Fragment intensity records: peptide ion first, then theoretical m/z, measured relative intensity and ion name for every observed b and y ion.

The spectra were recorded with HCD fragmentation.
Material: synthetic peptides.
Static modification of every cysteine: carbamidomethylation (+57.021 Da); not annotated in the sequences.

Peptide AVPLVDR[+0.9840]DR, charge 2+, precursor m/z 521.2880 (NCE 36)
171.113: 14 b2; 175.119: 26 y1; 268.166: 2 b3; 290.146: 9 y2; 381.250: 1 b4; 436.235: 35 y7^2+;
447.231: 20 y3; 562.258: 40 y4; 661.326: 100 y5; 774.410: 41 y6; 871.463: 23 y7

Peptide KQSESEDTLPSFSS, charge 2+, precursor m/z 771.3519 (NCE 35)
106.050: 10 y1; 193.082: 48 y2; 257.161: 10 b2; 340.150: 19 y3; 344.193: 6 b3; 427.182: 6 y4;
453.196: 7 b8^2+; 473.235: 12 b4; 524.235: 100 y5; 560.267: 5 b5; 637.319: 6 y6; 675.315: 4 b12^2+;
689.310: 14 b6; 804.337: 20 b7; 905.385: 37 b8; 982.436: 10 y9; 1018.469: 81 b9; 1202.554: 10 b11

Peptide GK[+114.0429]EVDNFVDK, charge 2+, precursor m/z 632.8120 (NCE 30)
147.113: 11 y1; 262.140: 33 y2; 300.167: 28 b2; 361.208: 14 y3; 429.209: 20 b3; 508.277: 9 y4;
528.278: 8 b4; 604.301: 28 y9^2+; 622.320: 18 y5; 643.305: 5 b5; 737.346: 35 y6; 757.348: 2 b6;
836.415: 50 y7; 904.416: 6 b7; 965.457: 100 y8; 1003.484: 5 b8; 1118.511: 2 b9

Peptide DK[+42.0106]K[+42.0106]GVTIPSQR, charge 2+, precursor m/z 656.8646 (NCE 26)
175.119: 3 y1; 286.140: 20 b2; 390.210: 3 y3; 456.245: 38 b3; 487.262: 100 y4; 513.267: 10 b4;
514.298: 10 y9^2+; 599.351: 4 y10^2+; 600.346: 14 y5; 612.335: 12 b5; 701.394: 48 y6; 713.383: 6 b6;
800.462: 11 y7; 826.467: 6 b7; 857.484: 76 y8; 1027.589: 40 y9

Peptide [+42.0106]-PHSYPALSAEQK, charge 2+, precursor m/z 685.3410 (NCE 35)
147.113: 46 y1; 275.171: 20 y2; 277.130: 99 b2; 364.162: 100 b3; 404.214: 9 y3; 475.251: 20 y4;
527.225: 30 b4; 562.283: 27 y5; 675.367: 16 y6; 695.315: 22 b6; 746.404: 9 y7; 808.399: 13 b7;
843.457: 70 y8; 1006.520: 22 y9; 1093.552: 15 y10; 1230.611: 9 y11

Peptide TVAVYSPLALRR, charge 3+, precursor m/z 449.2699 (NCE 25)
201.123: 11 b2; 272.160: 3 b3; 363.243: 1 y6^2+; 406.759: 2 y7^2+; 488.290: 12 y8^2+; 537.825: 11 y9^2+;
573.343: 100 y10^2+; 622.877: 2 y11^2+

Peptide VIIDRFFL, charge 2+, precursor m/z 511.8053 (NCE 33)
132.102: 2 y1; 213.160: 13 b2; 582.340: 8 y4; 597.372: 2 b5; 697.367: 22 y5; 744.440: 4 b6;
810.451: 100 y6; 891.509: 2 b7; 923.535: 13 y7

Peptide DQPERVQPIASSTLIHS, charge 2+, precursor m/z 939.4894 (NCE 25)
243.109: 100 y2; 356.193: 30 y3; 817.947: 20 y15^2+; 818.439: 20 b15^2+; 853.416: 30 b7; 881.976: 60 y16^2+;
886.968: 70 b16^2+; 1025.563: 10 y10

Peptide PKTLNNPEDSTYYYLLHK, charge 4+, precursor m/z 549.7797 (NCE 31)
147.113: 25 y1; 226.155: 22 b2; 277.668: 4 b5^2+; 284.172: 75 y2; 327.203: 4 b3; 334.690: 8 b6^2+;
337.205: 13 y5^2+; 383.216: 2 b7^2+; 397.256: 41 y3; 418.737: 17 y6^2+; 440.287: 9 b4; 447.738: 3 b8^2+;
500.269: 11 y7^2+; 505.251: 14 b9^2+; 510.249: 41 y12^3+; 510.340: 51 y4; 548.767: 4 b10^2+; 554.330: 60 b5;
594.308: 4 y9^2+; 668.373: 47 b6; 673.403: 100 y5; 680.823: 3 b12^2+; 716.343: 15 y11^2+; 764.870: 72 y12^2+;
836.466: 89 y6; 999.530: 33 y7; 1100.578: 9 y8; 1187.609: 8 y9; 1197.575: 3 b11; 1302.636: 13 y10

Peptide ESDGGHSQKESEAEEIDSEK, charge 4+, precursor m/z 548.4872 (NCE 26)
147.113: 6 y1; 217.082: 8 b2; 239.611: 3 y4^2+; 276.155: 5 y2; 296.153: 20 y5^2+; 363.187: 30 y3;
425.195: 2 y7^2+; 478.214: 100 y4; 528.223: 5 b10^2+; 571.739: 2 b11^2+; 591.298: 67 y5; 610.254: 3 b17^3+;
620.613: 11 y17^3+; 658.956: 27 y18^3+; 687.966: 23 y19^3+; 720.341: 57 y6; 736.300: 3 b14^2+; 800.822: 2 b15^2+;
849.384: 14 y7; 920.421: 3 y8

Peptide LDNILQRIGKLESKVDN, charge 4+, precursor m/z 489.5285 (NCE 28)
133.061: 3 y1; 229.118: 12 b2; 248.088: 2 y2; 343.161: 7 b3; 402.709: 1 y7^2+; 456.245: 2 b4;
462.928: 3 y12^3+; 495.267: 2 y9^2+; 500.623: 17 y13^3+; 538.318: 13 y14^3+; 562.283: 3 y5; 576.332: 54 y15^3+;
608.351: 1 b16^3+; 614.674: 100 y16^3+; 629.859: 2 y11^2+; 691.326: 4 y6; 693.889: 6 y12^2+; 750.431: 19 y13^2+;
804.410: 3 y7; 806.973: 2 y14^2+

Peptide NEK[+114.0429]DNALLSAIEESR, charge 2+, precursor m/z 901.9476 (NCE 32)
175.119: 11 y1; 244.093: 10 b2; 262.151: 25 y2; 391.194: 12 y3; 486.231: 31 b3; 520.236: 31 y4;
601.258: 5 b4; 633.320: 23 y5; 642.333: 12 b11^2+; 704.357: 36 y6; 780.405: 12 y13^2+; 786.338: 6 b6;
791.389: 100 y7; 844.926: 4 y14^2+; 899.422: 7 b7; 904.473: 86 y8; 1012.506: 5 b8; 1017.557: 74 y9;
1088.595: 45 y10; 1099.538: 6 b9; 1202.638: 43 y11; 1317.664: 75 y12; 1559.802: 8 y13

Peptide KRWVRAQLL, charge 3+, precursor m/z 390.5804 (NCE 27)
132.102: 20 y1; 245.186: 3 y2; 363.730: 2 b5^2+; 399.248: 8 b6^2+; 463.278: 100 b7^2+; 519.820: 31 b8^2+